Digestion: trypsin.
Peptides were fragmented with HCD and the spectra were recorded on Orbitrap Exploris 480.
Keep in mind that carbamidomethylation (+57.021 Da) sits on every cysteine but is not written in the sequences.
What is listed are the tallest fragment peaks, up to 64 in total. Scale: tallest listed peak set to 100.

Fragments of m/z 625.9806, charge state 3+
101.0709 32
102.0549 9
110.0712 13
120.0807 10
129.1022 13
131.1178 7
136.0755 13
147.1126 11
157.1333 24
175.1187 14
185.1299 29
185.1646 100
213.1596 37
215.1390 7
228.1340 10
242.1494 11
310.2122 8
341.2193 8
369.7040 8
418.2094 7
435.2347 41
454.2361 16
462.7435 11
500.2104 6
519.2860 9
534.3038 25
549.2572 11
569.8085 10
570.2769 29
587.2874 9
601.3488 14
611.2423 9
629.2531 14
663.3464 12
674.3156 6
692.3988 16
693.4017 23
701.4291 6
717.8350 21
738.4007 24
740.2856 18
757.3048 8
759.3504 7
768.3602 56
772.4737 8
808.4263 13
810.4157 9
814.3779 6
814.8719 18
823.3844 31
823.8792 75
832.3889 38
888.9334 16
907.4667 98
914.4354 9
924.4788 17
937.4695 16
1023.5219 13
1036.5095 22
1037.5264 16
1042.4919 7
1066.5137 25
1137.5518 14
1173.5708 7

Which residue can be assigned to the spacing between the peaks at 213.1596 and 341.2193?
The gap is 128.0597, which matches glutamine (Q), residue mass 128.0586.

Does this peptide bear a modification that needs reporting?
Negative.

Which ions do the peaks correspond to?
185.1646  a_2
907.4667  y_7
823.8792  y_14-NH3++
768.3602  y_13++
435.2347  y_3
832.3889  y_14++
213.1596  b_2
101.0709  immonium Q
1066.5137  b_10
534.3038  y_4
1036.5095  y_8
717.8350  y_12++
454.2361  y_7++
888.9334  y_15++
175.1187  y_1
110.0712  immonium H
136.0755  immonium Y
663.3464  y_5
242.1494  int. LQ
120.0807  immonium F
587.2874  y_9++
810.4157  y_6
102.0549  immonium E
341.2193  b_3
759.3504  y_13-H2O++
418.2094  y_3-NH3
1173.5708  y_9
674.3156  y_11++

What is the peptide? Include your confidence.
VLQTSSSHEPFEVPYR
Posterior probability: 99%

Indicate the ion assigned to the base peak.
The identity of the m/z 185.1646 peak is a_2: the first 2 residues (VL), charge 1+, minus CO.

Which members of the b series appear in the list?
b2, b3 and b10.

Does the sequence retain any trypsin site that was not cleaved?
Missed cleavages: none.